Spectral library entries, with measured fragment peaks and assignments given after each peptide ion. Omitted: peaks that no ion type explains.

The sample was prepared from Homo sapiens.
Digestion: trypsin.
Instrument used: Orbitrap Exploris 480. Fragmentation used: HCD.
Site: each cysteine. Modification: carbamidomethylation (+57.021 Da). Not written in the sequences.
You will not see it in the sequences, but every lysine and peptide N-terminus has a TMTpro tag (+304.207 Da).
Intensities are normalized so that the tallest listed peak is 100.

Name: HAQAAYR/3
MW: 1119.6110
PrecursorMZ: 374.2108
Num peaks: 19
110.0712 100 imm(H)
112.0869 24 imm(R-NH3)
136.0757 17 imm(Y)
157.1084 5 y1-H2O
158.0923 27 y1-NH3
175.1188 85 y1
221.6401 25 b1^2
271.1404 7 AQA internal
305.2142 32 whole tag
321.1560 10 y2-NH3
321.1881 4 b3^2
409.2188 6 y3
414.2790 8 a1
442.2736 21 b1
480.2555 19 y4
513.3110 4 b2
591.2883 7 y5-NH3
608.3142 14 y5
679.3525 5 y6
Posterior probability: 98%

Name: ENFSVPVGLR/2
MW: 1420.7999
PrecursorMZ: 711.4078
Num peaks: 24
112.0869 12 imm(R-NH3)
120.0808 19 imm(F)
158.0923 25 y1-NH3
175.1189 100 y1
254.1498 23 PVG internal
305.2143 52 whole tag
328.1978 19 y3-NH3
367.2339 15 PVGL internal
406.2621 11 a1
434.2567 34 b1
524.3189 52 y5-NH3
541.3455 53 y5
548.3004 16 b2
640.4138 15 y6
695.3682 16 b3
727.4466 13 y7
764.3893 21 b4-H2O
782.4008 43 b4
853.4759 12 a5
863.4578 13 b5-H2O
874.5137 17 y8
881.4687 30 b5
971.5311 11 y9-NH3
988.5576 48 y9
Posterior probability: 99%

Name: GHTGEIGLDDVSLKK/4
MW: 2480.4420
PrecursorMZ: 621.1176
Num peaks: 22
110.0712 100 imm(H)
159.0762 9 TG internal
250.1509 19 b2^2
291.6694 11 b3-H2O^2
300.6747 15 b3^2
305.2142 23 whole tag
320.1802 17 b4-H2O^2
329.1854 25 b4^2
362.2357 20 b1
384.7014 13 b5-H2O^2
393.7066 64 b5^2
450.2487 6 b6^2
451.3197 42 y1
471.3045 6 a2
478.7595 21 b7^2
499.2945 23 b2
542.3726 15 y4^2
591.9069 8 y5^2
649.4213 7 y6^2
706.9330 12 y7^2
786.4064 17 b5
791.9865 9 y9^2
Posterior probability: 98%

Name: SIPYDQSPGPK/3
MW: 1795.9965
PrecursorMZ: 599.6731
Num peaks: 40
136.0756 5 imm(Y)
155.0814 20 PG internal
157.0970 4 SP-CO internal
185.0919 4 SP internal
198.0872 3 QS-H2O internal
216.0978 3 QS internal
224.1028 2 SPG-H2O internal
233.1282 11 PY-CO internal
242.1133 2 SPG internal
244.0927 6 DQ internal
261.1232 7 PY internal
274.6897 43 y2^2
279.0973 2 YD internal
303.2005 8 y3^2
305.2142 10 whole tag
313.1147 2 DQS-H2O internal
331.1248 2 DQS internal
351.7268 19 y4^2
364.2513 3 a1
376.1500 26 PYD internal
392.2461 56 b1
407.1559 2 YDQ internal
451.3195 38 y1
477.3352 21 a2
487.3195 15 b2-H2O
504.2086 5 PYDQ internal
505.3300 100 b2
548.3723 46 y2
587.3824 2 y3-H2O
591.2399 2 PYDQS internal
602.3826 2 b3
605.3936 54 y3
702.4464 40 y4
737.4509 7 a4
765.4462 14 b4
789.4794 3 y5
880.4727 20 b5
1008.5322 4 b6
1067.5677 2 a7
1095.5660 2 b7
Posterior probability: 99%

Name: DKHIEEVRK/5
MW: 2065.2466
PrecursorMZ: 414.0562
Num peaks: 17
110.0712 100 imm(H)
223.1548 6 HI-CO internal
251.1501 4 HI internal
305.2142 36 whole tag
330.5387 5 b3^3
353.7481 13 y3^2
405.5767 4 y7^3
418.2690 4 y4^2
420.2411 51 b1
426.7750 36 b2^2
451.3196 42 y1
473.7851 4 y5-H2O^2
482.7907 17 y5^2
495.3045 18 b3^2
539.3333 18 y6^2
590.3947 3 y2-NH3
607.8619 5 y7^2
Posterior probability: 99%

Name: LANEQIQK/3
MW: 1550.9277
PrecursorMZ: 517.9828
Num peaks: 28
186.0871 5 AN internal
214.1551 3 QI-CO internal
216.0978 3 NE-CO internal
226.0819 10 NE-H2O internal
226.1636 5 y1^2
240.0978 10 EQ-H2O internal
242.1496 4 QI internal
244.0926 9 NE internal
258.1082 4 EQ internal
281.6788 14 y2-NH3^2
305.2142 34 whole tag
390.3034 19 a1
418.2982 100 b1
451.3196 79 y1
461.3402 4 a2
489.3352 66 b2
561.3690 11 y2-H2O
562.3511 37 y2-NH3
575.3828 9 a3
579.3780 56 y2
603.3781 93 b3
692.4620 18 y3
704.4258 14 a4
715.3926 3 b4-NH3
732.4203 45 b4
832.4841 8 a5
843.4510 3 b5-NH3
860.4785 28 b5
Posterior probability: 99%